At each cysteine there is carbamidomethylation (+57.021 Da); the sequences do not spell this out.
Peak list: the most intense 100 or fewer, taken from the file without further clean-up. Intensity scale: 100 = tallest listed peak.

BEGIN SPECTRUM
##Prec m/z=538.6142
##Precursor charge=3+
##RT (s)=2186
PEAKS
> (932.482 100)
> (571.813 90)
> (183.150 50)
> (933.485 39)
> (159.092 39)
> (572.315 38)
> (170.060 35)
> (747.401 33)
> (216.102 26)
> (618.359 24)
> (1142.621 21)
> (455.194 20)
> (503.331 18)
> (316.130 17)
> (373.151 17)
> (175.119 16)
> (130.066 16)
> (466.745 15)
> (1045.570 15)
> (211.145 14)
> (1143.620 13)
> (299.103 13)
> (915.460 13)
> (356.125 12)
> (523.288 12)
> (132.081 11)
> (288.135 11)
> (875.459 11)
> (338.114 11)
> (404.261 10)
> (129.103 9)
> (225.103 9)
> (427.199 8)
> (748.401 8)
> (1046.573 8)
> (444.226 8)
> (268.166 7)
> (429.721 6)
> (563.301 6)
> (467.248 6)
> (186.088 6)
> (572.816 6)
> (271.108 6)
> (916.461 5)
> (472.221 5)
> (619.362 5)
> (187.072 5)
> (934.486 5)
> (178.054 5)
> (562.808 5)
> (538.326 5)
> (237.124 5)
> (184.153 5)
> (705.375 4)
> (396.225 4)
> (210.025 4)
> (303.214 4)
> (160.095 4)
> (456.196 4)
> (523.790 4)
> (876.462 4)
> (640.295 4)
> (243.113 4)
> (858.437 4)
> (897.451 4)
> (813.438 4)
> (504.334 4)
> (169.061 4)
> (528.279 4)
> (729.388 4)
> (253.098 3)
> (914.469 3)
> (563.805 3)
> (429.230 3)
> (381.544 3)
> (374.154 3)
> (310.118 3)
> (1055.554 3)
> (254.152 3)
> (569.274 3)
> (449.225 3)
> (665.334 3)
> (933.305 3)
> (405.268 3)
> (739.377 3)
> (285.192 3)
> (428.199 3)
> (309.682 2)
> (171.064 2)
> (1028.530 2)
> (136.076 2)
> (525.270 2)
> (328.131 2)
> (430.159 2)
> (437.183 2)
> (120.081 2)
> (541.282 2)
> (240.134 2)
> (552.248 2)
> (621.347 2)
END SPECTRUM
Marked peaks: 159.092 imm(W), 160.095 imm(W) isotope, 169.061 int(EG-H2O), 175.119 y(1), 183.150 int(PI-CO), 184.153 int(PI-CO) isotope, 186.088 int(GQ), 187.072 int(EG), 211.145 int(PI), 254.152 int(GVP), 268.166 int(PIG), 288.135 a(2), 303.214 y(2), 309.682 y(5)^2, 316.130 b(2), 373.151 b(3), 374.154 b(3) isotope, 396.225 int(PIGQ), 404.261 y(3), 405.268 y(3) isotope, 429.230 y(7)-H2O^2, 429.721 y(7)-NH3^2, 430.159 int(GQED), 444.226 a(4), 466.745 y(8)^2, 467.248 y(8)^2 isotope, 472.221 b(4), 503.331 y(4), 504.334 y(4) isotope, 523.288 y(9)^2, 523.790 y(9)^2 isotope, 525.270 int(PIGQE), 541.282 a(5), 562.808 y(10)-H2O^2, 563.301 y(10)-NH3^2, 563.805 y(10)-NH3^2 isotope, 569.274 b(5), 571.813 y(10)^2, 572.315 y(10)^2 isotope, 572.816 y(10)^2 2nd isotope, 618.359 y(5), 619.362 y(5) isotope, 621.347 y(11)^2, 640.295 int(PIGQED), 705.375 y(13)-H2O^2, 729.388 y(6)-H2O, 739.377 b(7), 747.401 y(6), 748.401 y(6) isotope, 858.437 y(7)-NH3, 875.459 y(7), 876.462 y(7) isotope, 914.469 y(8)-H2O, 915.460 y(8)-NH3, 916.461 y(8)-NH3 isotope, 932.482 y(8), 933.485 y(8) isotope, 934.486 y(8) 2nd isotope, 1028.530 y(9)-NH3, 1045.570 y(9), 1046.573 y(9) isotope, 1142.621 y(10), 1143.620 y(10) isotope
Candidate peptides:
1. WEGVPIGQEDVTKR (firm, 99%)
Precursor error: -0.1 ppm; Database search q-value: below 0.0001; Observed mass: 1612.821 Da; Order not shown by the fragments: W1-E2

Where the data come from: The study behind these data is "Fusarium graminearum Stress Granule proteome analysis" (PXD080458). The sample was sourced from Fusarium graminearum. Sample details: extract: stress granule-enriched fraction. The sample was digested using trypsin. Instrument used: Q Exactive.